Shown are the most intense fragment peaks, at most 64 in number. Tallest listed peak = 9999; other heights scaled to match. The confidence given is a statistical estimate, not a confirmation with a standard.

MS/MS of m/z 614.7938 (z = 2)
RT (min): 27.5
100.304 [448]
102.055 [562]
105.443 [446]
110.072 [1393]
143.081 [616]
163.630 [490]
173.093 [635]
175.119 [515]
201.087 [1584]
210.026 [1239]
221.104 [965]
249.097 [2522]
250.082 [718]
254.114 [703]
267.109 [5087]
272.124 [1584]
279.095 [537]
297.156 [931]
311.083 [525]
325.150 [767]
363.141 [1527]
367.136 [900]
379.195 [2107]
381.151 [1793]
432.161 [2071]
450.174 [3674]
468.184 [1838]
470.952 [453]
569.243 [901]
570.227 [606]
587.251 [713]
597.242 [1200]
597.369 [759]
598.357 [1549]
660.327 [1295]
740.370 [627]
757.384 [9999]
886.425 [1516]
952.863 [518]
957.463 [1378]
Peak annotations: y1 at 175.119, y6 at 660.327, y7 at 757.384, y7^2 at 379.195, y8 at 886.425, y9 at 957.463, b2 at 201.087, b3 at 272.124, b3-H2O at 254.114, b4-H2O at 325.150, a1 at 102.055, a2 at 173.093, int. AA at 143.081
Interpretation: EAAAEPPASTER (prob. 0.99)
Formula: C50H81N15O21
Calculated mass: 1227.5731 Da
Mass error: -0.1 ppm
Share of listed intensity explained: 40%
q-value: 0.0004
Measured neutral mass: 1227.573 Da
Order not fixed by the main ion series: E1-A2, P7-E11

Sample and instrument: Proteolytic enzyme: trypsin. Acquisition details: instrument Q Exactive, fragmentation HCD.